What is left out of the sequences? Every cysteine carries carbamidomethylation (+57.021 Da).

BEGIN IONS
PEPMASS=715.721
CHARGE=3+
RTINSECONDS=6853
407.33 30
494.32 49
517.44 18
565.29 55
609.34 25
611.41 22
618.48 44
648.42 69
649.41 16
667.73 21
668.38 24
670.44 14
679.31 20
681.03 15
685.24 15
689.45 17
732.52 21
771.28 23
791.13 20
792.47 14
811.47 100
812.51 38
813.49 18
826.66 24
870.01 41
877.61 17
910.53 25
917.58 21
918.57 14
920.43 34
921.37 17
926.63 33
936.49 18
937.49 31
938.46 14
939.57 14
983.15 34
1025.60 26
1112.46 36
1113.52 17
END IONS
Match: VQHQDALQISDVVM[Oxidation]ASLLR[Label:13C(6)] (99%)
Modified residues: oxidation on M14 and a heavy SILAC label on R19 | Calculated mass: 2144.1355 Da | Intensity explained: 67% | Backbone bonds with an ion: 12 of 18 | Taxon: Homo sapiens | Residues the ladder does not order: V1-A6, V13-M14
Peak assignments: 407.33 (y3), 494.32 (y4), 517.44 (b9^2), 565.29 (y5), 609.34 (b11-H2O^2), 618.48 (b11^2), 667.73 (b12^2), 679.31 (b6), 791.13 (b14^2), 792.47 (b7), 811.47 (y7), 812.51 (y7 isotope), 826.66 (b15^2), 870.01 (b16^2), 910.53 (y8), 917.58 (b17-H2O^2), 920.43 (b8), 921.37 (b8 isotope), 926.63 (b17^2), 983.15 (b18^2), 1025.60 (y9), 1112.46 (y10), 1113.52 (y10 isotope)

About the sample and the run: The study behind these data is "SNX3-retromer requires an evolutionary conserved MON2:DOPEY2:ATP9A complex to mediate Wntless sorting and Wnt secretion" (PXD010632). Organism of origin: Homo sapiens. Experimental condition: strain: RPE-1; material: cell lysate; extract: GFP nanotrap immunoprecipitation; silac channels: GFP (light), GFP-SNX3 (medium), GFP-SNX12 (heavy). For digestion, trypsin was used. Spectra were acquired by CID fragmentation; the instrument was LTQ Orbitrap Velos. Fragment tolerance: 0.5 m/z.